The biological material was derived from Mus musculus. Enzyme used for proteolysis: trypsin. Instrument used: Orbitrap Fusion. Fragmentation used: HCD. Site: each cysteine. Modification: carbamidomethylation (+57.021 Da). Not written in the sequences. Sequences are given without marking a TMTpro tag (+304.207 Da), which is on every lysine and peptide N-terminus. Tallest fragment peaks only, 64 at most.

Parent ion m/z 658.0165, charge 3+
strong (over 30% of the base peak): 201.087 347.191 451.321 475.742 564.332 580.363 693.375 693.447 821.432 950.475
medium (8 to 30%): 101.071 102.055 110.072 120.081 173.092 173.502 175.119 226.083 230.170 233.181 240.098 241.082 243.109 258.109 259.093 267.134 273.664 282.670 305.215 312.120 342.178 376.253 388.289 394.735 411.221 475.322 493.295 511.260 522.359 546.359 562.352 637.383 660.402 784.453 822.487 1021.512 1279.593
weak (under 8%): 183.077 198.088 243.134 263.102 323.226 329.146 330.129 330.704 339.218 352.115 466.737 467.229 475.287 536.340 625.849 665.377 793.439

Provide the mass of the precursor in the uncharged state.
The neutral mass is 1971.028 Da, from (m/z − 1.00728) × 3.

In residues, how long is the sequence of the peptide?
A total of 12 residues.

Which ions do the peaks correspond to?
101.071 -> Q immonium, 102.055 -> E immonium, 173.092 -> int(TA), 183.077 -> int(AE-H2O), 201.087 -> int(AE), 240.098 -> int(EQ-H2O), 241.082 -> int(EE-H2O), 243.134 -> int(EL), 258.109 -> int(EQ), 259.093 -> int(EE), 305.215 -> intact tag, 312.120 -> int(EAE-H2O), 329.146 -> int(AEQ), 330.129 -> int(EAE), 451.321 -> y1, 475.287 -> b2-H2O, 493.295 -> b2, 536.340 -> a3, 562.352 -> y2-H2O, 564.332 -> b3, 580.363 -> y2, 665.377 -> a4, 693.375 -> b4, 693.447 -> y3, 793.439 -> a5, 821.432 -> b5, 822.487 -> y4, 950.475 -> b6, 1021.512 -> b7, 1279.593 -> b9

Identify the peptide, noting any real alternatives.
STAEQEAEELEK
Reliability: 0.99
Not ruled out: nothing close

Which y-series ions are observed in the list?
y1, y2, y3 and y4.

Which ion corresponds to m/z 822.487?
That peak, m/z 822.487, is y4: the last 4 residues (ELEK), charge 1+.

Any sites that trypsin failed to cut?
None present.

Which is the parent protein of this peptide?
Targeting protein for Xklp2 (Tpx2, A2APB8), residues 385 to 396.